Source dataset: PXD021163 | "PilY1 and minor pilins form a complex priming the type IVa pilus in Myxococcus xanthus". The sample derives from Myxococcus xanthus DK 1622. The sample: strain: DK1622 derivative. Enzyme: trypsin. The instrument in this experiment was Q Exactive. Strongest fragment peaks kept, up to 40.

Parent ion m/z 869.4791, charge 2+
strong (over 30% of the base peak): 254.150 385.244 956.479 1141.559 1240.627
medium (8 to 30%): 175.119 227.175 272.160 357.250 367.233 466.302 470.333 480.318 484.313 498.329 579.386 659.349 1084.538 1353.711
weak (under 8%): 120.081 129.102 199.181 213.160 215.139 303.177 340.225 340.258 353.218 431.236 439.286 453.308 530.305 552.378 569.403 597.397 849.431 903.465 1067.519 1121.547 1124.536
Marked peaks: 175.119 is y1; 303.177 is y3; 431.236 is y5; 530.305 is y6; 659.349 is y7; 956.479 is y10; 1084.538 is y11; 1141.559 is y12; 1240.627 is y13; 1353.711 is y14; 272.160 is b3; 385.244 is b4; 498.329 is b5; 597.397 is b6; 1067.519 is y11-NH3; 1124.536 is y12-NH3; 254.150 is b3-H2O; 367.233 is b4-H2O; 480.318 is b5-H2O; 579.386 is b6-H2O; 357.250 is a4; 470.333 is a5; 569.403 is a6; 199.181 is int(LL-CO); 213.160 is int(LV); 215.139 is int(TL); 227.175 is int(LL); 340.258 is int(LLL)
Best hit: GTLLLVGQPAEEVGAGAR (secure, 99%)
Calculated mass: 1736.9421 Da | Explained intensity: 90% | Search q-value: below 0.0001 | Protein match: M20 (Carboxypeptidase Ss1) subfamily protein (MXAN_5097, Q1D272) | Protein positions: 160-177 | Taxon: Myxococcus xanthus